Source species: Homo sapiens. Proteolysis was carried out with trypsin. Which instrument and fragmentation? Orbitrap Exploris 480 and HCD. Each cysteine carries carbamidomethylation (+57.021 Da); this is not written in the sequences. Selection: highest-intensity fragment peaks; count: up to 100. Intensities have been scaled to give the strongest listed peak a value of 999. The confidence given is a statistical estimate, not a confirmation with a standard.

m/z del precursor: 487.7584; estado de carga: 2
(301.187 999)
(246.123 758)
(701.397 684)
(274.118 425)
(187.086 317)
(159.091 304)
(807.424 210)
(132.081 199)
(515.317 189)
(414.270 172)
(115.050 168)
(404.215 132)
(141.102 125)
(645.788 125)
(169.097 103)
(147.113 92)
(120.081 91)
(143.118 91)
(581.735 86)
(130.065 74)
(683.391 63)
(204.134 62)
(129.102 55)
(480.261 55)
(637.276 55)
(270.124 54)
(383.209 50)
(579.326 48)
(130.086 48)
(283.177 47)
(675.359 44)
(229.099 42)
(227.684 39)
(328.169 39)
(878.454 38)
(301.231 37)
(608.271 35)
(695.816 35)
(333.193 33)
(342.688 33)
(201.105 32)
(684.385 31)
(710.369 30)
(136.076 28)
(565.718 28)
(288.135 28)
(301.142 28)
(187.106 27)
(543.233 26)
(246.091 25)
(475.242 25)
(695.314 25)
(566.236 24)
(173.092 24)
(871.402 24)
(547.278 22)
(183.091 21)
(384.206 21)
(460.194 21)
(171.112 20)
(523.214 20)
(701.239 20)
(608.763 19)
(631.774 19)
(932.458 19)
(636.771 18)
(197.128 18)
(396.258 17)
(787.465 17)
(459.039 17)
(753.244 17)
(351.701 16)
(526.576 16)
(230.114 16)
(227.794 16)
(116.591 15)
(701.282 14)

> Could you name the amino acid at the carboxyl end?
Lysine (K)

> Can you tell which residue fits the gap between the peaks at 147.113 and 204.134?
The spacing comes out at 57.021. That corresponds to glycine (G), residue mass 57.021.

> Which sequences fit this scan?
SWWTLPGK
Assignment confidence: almost certain

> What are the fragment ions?
129.102 -> y1-H2O; 130.086 -> y1-NH3; 147.113 -> y1; 159.091 -> W immonium; 187.106 -> y2-NH3; 204.134 -> y2; 246.123 -> a2; 270.124 -> internal WT-H2O; 274.118 -> b2; 283.177 -> y3-H2O; 288.135 -> internal WT; 301.187 -> y3; 342.688 -> y6-NH3 2+; 396.258 -> y4-H2O; 414.270 -> y4; 460.194 -> b3; 515.317 -> y5; 543.233 -> b4-H2O; 683.391 -> y6-H2O; 701.397 -> y6

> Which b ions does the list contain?
b2 and b3.